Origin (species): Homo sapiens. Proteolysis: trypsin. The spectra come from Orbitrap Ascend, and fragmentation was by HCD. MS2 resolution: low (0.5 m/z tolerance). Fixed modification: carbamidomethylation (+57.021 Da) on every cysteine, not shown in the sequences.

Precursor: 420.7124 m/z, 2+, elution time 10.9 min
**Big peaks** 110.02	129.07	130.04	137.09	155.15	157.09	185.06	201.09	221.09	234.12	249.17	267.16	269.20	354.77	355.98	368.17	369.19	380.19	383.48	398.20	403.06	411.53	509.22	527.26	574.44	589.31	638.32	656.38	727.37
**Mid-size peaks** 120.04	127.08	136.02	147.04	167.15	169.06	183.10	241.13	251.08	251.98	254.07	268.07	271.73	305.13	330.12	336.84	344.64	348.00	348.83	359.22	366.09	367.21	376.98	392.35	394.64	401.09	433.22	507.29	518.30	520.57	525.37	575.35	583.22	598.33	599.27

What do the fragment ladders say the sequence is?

From precursor m/z 420.7124 and charge 2+, the neutral mass comes to 839.410 Da.

y series, read from the C-terminus, beginning at water plus a proton (19.018):
y 155.15: +136.13 = an unresolved gap
y 269.20: +114.05 = N
y 398.20: +129.00 = E
y 527.26: +129.06 = E
y 656.38: +129.12 = E
y 727.37: +70.99 = A
Difference between MH+ and the last y ion: 113.05 = L/I

Reading, N- to C-terminus: LAEEEN{136.13} (unresolved stretches are given as masses). L is written for L/I.

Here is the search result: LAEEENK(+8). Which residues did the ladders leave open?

K(+8) accounts for the 136.13 gap (calc. 136.109).
Calculated mass 839.412 Da; observed 839.410 Da.

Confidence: firm
Marked peaks:
| m/z | ion |
|---|---|
| 155.15 | y1 |
| 269.20 | y2 |
| 398.20 | y3 |
| 527.26 | y4 |
| 656.38 | y5 |
| 727.37 | y6 |
| 185.06 | b2 |
| 137.09 | y1-H2O |
| 380.19 | y3-H2O |
| 638.32 | y5-H2O |
| 167.15 | b2-H2O |
| 157.09 | a2 |